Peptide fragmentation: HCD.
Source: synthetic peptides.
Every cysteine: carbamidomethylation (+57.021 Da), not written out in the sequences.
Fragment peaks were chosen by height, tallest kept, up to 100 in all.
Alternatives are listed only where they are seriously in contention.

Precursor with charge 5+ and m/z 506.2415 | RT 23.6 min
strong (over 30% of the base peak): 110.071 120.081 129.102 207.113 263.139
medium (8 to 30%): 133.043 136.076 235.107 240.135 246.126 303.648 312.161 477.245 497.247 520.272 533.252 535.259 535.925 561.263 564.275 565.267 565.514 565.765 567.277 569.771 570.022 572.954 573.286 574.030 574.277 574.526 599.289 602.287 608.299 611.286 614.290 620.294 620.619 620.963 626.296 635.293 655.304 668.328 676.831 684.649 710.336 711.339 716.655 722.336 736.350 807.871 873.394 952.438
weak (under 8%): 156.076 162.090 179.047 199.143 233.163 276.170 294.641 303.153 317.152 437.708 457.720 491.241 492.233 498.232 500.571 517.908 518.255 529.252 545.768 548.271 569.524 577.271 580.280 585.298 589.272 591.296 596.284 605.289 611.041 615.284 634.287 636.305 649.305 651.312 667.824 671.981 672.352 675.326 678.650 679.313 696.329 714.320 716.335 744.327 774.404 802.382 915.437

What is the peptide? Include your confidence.
SFKNSSCLNHHTQIHTDEKPF
Estimated confidence: 99%

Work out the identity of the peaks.
y2 263.139
a2 207.113
H immonium 110.071
F immonium 120.081
y15^3 626.296
y14^3 13C 573.286
y12^3 497.247
C(cam) immonium 133.043
y16^3 655.304
y4 520.272
y11^2 676.831
y6 736.350
y18^3 722.336
y10^2 608.299
y5 635.293
y14^3 572.954
b4 477.245
b5 564.275
y13^3 535.259
b2 235.107
y7 873.394
y11-NH3^2 668.328
y10-H2O^2 599.289
b6 651.312
y11-H2O^2 667.824
y13^2 802.382
int(FK) 276.170
b6-NH3 634.287
b6-H2O^2 317.152

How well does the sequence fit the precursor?
Calculated m/z: 506.2415; error: 0.0 ppm.

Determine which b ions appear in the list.
b2, b4, b5 and b6.

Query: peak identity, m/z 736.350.
What appears at m/z 736.350 is y6, namely the last 6 residues (TDEKPF), charge 1+.